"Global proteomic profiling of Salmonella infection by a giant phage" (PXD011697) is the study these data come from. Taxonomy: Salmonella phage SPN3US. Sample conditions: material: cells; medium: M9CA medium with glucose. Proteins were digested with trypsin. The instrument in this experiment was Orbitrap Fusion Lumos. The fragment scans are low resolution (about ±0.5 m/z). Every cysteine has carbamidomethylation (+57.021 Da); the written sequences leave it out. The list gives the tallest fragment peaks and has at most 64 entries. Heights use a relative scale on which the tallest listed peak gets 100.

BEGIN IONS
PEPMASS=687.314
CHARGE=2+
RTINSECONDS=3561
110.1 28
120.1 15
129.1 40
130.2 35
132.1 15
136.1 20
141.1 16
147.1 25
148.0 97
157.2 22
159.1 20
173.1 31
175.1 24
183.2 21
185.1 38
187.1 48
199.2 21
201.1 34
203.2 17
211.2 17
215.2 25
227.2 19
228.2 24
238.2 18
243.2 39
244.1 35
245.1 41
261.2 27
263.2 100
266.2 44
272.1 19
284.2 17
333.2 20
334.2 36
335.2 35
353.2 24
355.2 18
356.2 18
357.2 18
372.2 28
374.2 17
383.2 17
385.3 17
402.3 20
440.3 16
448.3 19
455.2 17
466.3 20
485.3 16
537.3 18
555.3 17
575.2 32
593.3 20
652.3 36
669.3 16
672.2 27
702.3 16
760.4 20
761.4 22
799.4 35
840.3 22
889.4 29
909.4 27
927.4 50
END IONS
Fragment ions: y(1) 148.0, y(2) 263.2, y(3) 334.2, y(7) 702.3, y(8) 799.4, b(2) 243.2, b(3) 357.2, b(4) 575.2, b(5) 672.2, b(7) 840.3, b(8) 927.4, y(2)-H2O 245.1, b(8)-H2O 909.4
Top hit: LENW(diox)PPASIADE
Chance of being right: 90%
Modifications: dioxidation on W4 | Theoretical neutral mass: 1372.6147 Da | Bonds covered: 9 of 11 | Precursor neutral mass: 1372.613 Da | Residues the ladder does not order: L1-E2, P6-A7